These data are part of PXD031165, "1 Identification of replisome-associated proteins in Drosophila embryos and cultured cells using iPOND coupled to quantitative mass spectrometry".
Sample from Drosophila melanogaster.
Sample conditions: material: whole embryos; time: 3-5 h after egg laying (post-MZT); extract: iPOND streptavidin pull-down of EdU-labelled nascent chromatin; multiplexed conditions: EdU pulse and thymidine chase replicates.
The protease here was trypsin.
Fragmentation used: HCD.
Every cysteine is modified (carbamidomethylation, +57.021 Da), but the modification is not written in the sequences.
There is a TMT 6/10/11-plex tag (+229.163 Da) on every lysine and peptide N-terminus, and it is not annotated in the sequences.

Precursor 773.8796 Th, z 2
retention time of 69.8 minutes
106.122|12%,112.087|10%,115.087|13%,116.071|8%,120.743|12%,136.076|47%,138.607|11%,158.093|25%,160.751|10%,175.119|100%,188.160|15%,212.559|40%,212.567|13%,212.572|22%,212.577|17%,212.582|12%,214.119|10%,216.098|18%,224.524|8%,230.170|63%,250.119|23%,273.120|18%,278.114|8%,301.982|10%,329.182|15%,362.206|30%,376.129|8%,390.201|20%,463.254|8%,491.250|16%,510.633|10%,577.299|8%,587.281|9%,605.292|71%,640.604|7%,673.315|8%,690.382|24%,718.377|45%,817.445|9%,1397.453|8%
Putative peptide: CTNLVNYYDR
Assignment confidence: secure
Elemental formula: C64[13C]4H104N17[15N]O21S
Calculated monoisotopic mass: 1545.7449 Da
Cleavages seen: 6 of 9
Protein: LD15904p (pzg, Q9VP57)
Location: 134-143
Protein's organism: Drosophila melanogaster
Residues whose order the peaks leave open: N6-D9
Peak assignments: 112.087 [immonium R-NH3]; 136.076 [immonium Y]; 158.093 [y1-NH3]; 175.119 [y1]; 214.119 [int(VN)]; 216.098 [int(TN)]; 230.170 [cleaved tag]; 250.119 [int(NY-CO)]; 273.120 [y2-NH3]; 278.114 [int(NY)]; 329.182 [int(TNL)]; 362.206 [a1]; 390.201 [b1]; 463.254 [a2]; 491.250 [b2]; 577.299 [a3]; 587.281 [b3-H2O]; 605.292 [b3]; 690.382 [a4]; 718.377 [b4]; 817.445 [b5]